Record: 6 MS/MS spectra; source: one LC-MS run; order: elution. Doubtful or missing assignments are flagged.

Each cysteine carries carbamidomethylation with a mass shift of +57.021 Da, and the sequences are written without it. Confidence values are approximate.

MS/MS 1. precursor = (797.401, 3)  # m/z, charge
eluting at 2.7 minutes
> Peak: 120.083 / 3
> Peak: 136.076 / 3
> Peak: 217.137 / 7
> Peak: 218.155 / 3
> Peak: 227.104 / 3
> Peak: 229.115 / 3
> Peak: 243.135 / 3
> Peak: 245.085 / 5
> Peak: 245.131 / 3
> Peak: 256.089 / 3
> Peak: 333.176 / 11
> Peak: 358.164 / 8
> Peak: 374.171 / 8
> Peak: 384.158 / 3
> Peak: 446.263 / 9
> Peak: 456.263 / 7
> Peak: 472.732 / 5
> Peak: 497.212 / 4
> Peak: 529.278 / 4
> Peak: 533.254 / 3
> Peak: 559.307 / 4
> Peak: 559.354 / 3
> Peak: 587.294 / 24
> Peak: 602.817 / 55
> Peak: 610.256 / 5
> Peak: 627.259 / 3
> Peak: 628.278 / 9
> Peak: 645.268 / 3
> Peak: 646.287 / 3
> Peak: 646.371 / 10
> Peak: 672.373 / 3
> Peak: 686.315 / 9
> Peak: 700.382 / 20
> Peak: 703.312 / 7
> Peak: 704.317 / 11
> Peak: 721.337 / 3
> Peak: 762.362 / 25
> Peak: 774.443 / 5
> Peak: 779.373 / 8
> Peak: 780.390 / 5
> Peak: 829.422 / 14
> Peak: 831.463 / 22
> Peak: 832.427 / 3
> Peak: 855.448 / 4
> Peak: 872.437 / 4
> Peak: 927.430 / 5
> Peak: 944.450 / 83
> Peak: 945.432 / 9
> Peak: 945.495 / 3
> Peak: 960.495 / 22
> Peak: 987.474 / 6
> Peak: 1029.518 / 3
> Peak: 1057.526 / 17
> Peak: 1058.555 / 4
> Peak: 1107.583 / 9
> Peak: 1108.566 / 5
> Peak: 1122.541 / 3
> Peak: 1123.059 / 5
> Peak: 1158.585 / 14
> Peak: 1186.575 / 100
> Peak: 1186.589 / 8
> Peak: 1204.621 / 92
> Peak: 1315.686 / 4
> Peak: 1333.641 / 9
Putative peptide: RVEAMIEDLEPFEGQSLLDAK
Reliability: very high, 99%
Monoisotopic mass: 2389.1835 Da | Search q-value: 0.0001 | Neutral mass: 2389.181 Da
Annotated peaks:
1186.575: b(10)
1204.621: y(11)
944.450: b(8)
602.817: y(11) 2+
587.294: b(5)
831.463: y(8)
960.495: y(9)
700.382: b(6)
1057.526: b(9)
829.422: b(7)
1158.585: a(10)
333.176: y(3)
646.371: y(6)
1107.583: y(10)
1333.641: y(12)
446.263: y(4)
358.164: internal IED
1186.589: y(11)-H2O
374.171: internal EPF
217.137: internal MI-CO
456.263: b(4)
472.732: b(8) 2+
774.443: y(7)
927.430: b(8)-NH3
529.278: b(9) 2+
559.307: a(5)
243.135: internal IE
245.131: internal MI
559.354: y(5)
646.287: internal PFEGQS
1029.518: b(18) 2+
1122.541: b(20) 2+
227.104: internal EP
120.083: imm F

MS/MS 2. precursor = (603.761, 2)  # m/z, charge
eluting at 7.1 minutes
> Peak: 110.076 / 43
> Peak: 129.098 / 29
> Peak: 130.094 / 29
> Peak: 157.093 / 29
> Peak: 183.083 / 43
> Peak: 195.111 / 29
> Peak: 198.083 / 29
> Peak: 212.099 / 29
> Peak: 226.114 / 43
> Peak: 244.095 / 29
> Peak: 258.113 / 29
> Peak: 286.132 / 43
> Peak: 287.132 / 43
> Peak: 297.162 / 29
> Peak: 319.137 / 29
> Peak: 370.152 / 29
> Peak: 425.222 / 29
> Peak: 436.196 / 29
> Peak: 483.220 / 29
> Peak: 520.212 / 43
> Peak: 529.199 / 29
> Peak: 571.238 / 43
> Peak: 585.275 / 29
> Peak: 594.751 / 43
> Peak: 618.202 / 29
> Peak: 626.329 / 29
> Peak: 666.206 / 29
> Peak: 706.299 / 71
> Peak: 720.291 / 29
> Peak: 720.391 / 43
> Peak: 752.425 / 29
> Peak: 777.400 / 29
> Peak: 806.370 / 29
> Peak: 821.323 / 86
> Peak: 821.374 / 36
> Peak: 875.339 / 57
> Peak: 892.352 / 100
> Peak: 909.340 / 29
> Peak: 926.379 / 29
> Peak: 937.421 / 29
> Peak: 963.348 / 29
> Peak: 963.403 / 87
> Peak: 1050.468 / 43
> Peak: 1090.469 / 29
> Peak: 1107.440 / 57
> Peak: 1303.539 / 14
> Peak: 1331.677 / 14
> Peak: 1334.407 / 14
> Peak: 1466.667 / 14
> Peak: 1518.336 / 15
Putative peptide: VGSAADWSNHY
Reliability: very high, 99%
Monoisotopic mass: 1205.5102 Da | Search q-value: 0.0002 | Neutral mass: 1205.507 Da
Annotated peaks:
892.352: y(7)
963.403: y(8)
821.323: y(6)
706.299: y(5)
875.339: y(7)-NH3
1107.440: y(10)
226.114: b(3)-H2O
287.132: internal GSAA
520.212: y(4)
594.751: p-H2O 2+
297.162: b(4)-H2O
319.137: y(2)
483.220: b(6)-H2O

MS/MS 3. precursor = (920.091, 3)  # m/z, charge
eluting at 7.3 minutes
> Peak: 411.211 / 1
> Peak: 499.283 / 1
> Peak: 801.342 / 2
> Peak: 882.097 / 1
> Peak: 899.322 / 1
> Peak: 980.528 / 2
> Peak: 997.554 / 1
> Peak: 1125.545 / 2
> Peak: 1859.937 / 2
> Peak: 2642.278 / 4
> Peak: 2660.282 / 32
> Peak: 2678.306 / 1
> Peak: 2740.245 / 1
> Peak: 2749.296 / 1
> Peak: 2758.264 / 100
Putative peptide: RNAS(ph)TSSDMSSLASQGTPSNSAPLRR
Reliability: low, 55%
Not ruled out: none of these (low, 45%)
Neutral mass: 2757.251 Da
Annotated peaks:
2758.264: p
801.342: b(8)-H3PO4
1859.937: y(18)
980.528: y(9)-NH3
1125.545: y(22) 2+
411.211: b(4)-H3PO4
899.322: b(8)
997.554: y(9)
499.283: y(9) 2+

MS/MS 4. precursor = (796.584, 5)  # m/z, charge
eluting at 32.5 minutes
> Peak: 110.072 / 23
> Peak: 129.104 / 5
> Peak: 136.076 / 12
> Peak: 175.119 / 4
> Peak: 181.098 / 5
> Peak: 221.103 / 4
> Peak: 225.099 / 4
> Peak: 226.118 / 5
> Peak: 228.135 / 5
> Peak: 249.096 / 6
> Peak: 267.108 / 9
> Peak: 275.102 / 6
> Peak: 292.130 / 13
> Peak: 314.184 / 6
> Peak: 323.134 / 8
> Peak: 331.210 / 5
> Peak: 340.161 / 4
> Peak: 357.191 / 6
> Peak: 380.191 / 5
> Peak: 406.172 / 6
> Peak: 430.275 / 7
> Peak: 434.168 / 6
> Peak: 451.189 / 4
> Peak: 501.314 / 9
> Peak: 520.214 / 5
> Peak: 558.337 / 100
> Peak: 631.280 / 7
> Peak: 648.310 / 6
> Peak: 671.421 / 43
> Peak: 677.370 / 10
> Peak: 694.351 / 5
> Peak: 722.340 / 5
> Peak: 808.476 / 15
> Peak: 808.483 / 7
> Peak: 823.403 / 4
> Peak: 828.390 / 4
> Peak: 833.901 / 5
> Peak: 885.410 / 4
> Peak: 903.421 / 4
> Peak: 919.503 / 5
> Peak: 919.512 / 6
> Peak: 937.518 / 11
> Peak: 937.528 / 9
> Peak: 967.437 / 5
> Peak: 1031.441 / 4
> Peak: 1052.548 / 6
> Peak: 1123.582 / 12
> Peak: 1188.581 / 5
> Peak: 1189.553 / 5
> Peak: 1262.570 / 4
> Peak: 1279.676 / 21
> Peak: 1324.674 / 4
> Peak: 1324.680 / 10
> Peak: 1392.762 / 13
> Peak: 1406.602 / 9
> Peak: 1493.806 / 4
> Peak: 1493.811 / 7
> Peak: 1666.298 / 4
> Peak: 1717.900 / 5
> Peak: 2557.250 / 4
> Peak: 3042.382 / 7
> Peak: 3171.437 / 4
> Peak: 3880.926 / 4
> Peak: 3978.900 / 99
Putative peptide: YQNNKPGTPVRS(ph)PANNDAQESHTIGVADEHIGAVVGR
Reliability: high, 90%
Not ruled out: YQNNKPGT(ph)PVRSPANNDAQESHTIGVADEHIGAVVGR (very low, 5%)
The doubt is over which residue is modified.
Monoisotopic mass: 3977.8770 Da | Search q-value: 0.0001 | Neutral mass: 3977.884 Da
Annotated peaks under the best match:
558.337: y(6)
3978.900: p
671.421: y(7)
110.072: imm H
1279.676: y(13)
808.476: y(8)
292.130: b(2)
1392.762: y(14)
1123.582: y(11)
136.076: imm Y
937.518: y(9)
267.108: internal EH
501.314: y(5)
3042.382: b(28)
631.280: b(5)-NH3
430.275: y(4)
249.096: internal EH-H2O
648.310: b(5)
314.184: y(3)-NH3
1052.548: y(10)
919.512: y(9)-H2O
275.102: b(2)-NH3
357.191: internal NNK
406.172: b(3)
331.210: y(3)
520.214: b(4)
380.191: internal EHI
1717.900: y(17)
228.135: internal GVA
967.437: b(17) 2+
225.099: internal SH
2557.250: y(25)
3171.437: b(29)
1493.806: y(15)
1324.674: b(12)-H3PO4
175.119: y(1)
1666.298: y(32) 2+

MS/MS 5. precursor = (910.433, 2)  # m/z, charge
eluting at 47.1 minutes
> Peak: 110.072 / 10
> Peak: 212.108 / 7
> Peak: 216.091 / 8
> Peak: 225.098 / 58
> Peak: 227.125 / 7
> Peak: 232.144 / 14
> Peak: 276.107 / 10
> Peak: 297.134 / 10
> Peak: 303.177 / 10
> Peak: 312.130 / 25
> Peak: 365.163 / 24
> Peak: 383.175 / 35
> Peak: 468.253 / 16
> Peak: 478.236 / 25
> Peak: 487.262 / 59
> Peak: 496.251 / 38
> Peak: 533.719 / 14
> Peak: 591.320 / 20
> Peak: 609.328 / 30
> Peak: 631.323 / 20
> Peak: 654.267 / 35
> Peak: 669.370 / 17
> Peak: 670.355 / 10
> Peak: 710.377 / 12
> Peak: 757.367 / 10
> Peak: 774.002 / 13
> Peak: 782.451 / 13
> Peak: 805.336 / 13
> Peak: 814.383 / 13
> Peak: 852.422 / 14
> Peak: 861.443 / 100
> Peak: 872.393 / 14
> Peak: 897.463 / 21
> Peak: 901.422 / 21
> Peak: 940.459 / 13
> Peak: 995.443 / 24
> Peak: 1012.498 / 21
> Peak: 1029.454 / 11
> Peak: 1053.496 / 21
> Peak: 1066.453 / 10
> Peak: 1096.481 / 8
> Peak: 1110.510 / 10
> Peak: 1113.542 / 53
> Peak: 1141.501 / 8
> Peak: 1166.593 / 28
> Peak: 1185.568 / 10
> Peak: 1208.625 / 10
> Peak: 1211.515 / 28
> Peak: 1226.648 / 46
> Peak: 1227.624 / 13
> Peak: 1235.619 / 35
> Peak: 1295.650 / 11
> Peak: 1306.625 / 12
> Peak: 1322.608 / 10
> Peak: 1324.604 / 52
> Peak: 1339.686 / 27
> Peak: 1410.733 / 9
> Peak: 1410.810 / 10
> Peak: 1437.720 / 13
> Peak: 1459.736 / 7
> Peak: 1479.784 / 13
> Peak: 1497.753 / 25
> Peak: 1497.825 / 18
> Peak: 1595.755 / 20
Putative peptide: SHSAILTDDIIS(ph)PSAGR
Reliability: very high, 99%
Monoisotopic mass: 1818.8513 Da | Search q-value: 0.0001 | Neutral mass: 1818.851 Da
Annotated peaks:
861.443: p-H3PO4 2+
487.262: y(5)
225.098: b(2)
1113.542: y(11)-H3PO4
1324.604: y(12)
1226.648: y(12)-H3PO4
496.251: b(5)
654.267: y(6)
1235.619: b(12)-H3PO4
383.175: b(4)
609.328: b(6)
1211.515: y(11)
1166.593: b(11)
312.130: b(3)
478.236: b(5)-H2O
365.163: b(4)-H2O
995.443: y(9)
897.463: y(9)-H3PO4
901.422: p-H2O 2+
1012.498: y(10)-H3PO4
1595.755: y(15)
591.320: b(6)-H2O
669.370: y(7)-H3PO4
468.253: a(5)
232.144: y(2)
782.451: y(8)-H3PO4
814.383: b(16)-H2O 2+
1437.720: y(13)
1306.625: y(12)-H2O
710.377: b(7)
110.072: imm H
303.177: y(3)
670.355: y(13)-H3PO4 2+
1410.733: y(14)-H3PO4

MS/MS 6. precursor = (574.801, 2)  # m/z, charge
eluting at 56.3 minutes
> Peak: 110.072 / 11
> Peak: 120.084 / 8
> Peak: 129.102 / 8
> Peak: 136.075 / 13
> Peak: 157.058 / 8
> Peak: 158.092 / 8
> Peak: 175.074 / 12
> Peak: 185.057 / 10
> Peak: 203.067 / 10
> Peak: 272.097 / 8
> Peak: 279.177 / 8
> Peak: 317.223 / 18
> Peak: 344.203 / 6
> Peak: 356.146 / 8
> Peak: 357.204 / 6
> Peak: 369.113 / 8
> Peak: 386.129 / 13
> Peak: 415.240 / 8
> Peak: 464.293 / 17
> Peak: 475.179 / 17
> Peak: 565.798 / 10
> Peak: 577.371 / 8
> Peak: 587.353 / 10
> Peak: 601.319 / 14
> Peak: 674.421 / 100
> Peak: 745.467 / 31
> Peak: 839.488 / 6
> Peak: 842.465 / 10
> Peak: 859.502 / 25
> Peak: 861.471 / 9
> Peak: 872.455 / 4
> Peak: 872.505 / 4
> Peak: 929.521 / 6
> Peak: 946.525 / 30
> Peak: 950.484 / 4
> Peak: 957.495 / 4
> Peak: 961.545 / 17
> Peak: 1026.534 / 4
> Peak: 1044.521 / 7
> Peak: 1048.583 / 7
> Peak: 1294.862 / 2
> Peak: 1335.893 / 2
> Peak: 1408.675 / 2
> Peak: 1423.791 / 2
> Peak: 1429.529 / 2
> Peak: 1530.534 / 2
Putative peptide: DSSNAPLFGLK
Reliability: very high, 99%
Monoisotopic mass: 1147.5873 Da | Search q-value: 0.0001 | Neutral mass: 1147.587 Da
Annotated peaks:
674.421: y(6)
745.467: y(7)
946.525: y(9)
859.502: y(8)
317.223: y(3)
464.293: y(4)
475.179: b(5)
386.129: b(4)-H2O
175.074: a(2)
565.798: p-H2O 2+
185.057: b(2)-H2O
203.067: b(2)
842.465: y(8)-NH3
120.084: imm F
577.371: y(5)
129.102: y(1)-H2O
929.521: y(9)-NH3

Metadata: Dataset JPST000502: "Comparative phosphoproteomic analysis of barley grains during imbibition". Experimental condition: organism: Hordeum vulgare; strain: Golden Promise; material: embryo; extract: phosphopeptide enrichment (HAMMOC, titania). The enzyme used for digestion was trypsin. For these measurements the instrument was TripleTOF 5600.